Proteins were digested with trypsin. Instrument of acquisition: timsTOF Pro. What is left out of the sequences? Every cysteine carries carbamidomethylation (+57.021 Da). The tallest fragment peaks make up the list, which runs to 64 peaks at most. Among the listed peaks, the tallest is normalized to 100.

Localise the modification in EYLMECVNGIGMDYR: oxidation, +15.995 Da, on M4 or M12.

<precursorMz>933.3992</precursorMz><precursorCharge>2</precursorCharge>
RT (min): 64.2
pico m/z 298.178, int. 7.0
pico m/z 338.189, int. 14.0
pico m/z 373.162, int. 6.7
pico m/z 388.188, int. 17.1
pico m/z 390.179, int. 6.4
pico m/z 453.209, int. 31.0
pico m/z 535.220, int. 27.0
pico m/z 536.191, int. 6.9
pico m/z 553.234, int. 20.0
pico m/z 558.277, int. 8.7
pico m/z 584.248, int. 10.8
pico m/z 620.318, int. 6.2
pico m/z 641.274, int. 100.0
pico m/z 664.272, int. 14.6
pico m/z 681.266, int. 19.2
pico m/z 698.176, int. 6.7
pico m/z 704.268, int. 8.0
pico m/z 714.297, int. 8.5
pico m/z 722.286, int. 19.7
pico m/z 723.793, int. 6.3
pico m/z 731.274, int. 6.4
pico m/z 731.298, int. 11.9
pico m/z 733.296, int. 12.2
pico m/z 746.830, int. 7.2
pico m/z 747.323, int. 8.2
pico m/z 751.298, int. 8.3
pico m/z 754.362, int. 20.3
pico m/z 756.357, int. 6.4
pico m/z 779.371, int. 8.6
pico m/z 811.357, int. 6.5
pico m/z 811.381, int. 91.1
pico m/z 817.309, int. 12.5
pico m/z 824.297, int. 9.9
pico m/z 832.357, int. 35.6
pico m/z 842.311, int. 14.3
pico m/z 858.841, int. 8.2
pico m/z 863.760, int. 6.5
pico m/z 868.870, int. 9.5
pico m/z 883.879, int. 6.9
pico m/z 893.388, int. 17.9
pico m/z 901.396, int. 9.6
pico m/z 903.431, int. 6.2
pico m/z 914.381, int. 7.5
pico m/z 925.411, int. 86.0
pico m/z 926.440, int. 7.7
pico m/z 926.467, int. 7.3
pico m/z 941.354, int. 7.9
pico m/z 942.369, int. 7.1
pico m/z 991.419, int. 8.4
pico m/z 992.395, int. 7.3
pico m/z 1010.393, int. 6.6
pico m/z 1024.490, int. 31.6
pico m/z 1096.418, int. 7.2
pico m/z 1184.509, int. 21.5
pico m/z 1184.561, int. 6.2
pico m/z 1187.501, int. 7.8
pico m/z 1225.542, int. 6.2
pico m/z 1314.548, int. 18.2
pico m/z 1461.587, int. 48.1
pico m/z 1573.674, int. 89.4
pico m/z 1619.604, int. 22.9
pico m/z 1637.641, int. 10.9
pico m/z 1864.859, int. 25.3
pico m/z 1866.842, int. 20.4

The evidence from y5 at 641.274, y7 at 811.381 and y8 at 925.411 fits M4 and not M12. M4 is the modified position, so the peptide reads EYLM[+15.9949]ECVNGIGMDYR.

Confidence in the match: 0.99
Marked peaks:
mz,ion
338.189,y2
453.209,y3
584.248,y4
641.274,y5
754.362,y6
811.381,y7
925.411,y8
1024.490,y9
1184.509,y10
1573.674,y13
868.870,y14(2+)
553.234,b4
842.311,b6
1225.542,b10
722.286,y12-17(2+)
388.188,b3-18
535.220,b4-18
664.272,b5-18
824.297,b6-18
991.419,b8-64
901.396,precursor-64(2+)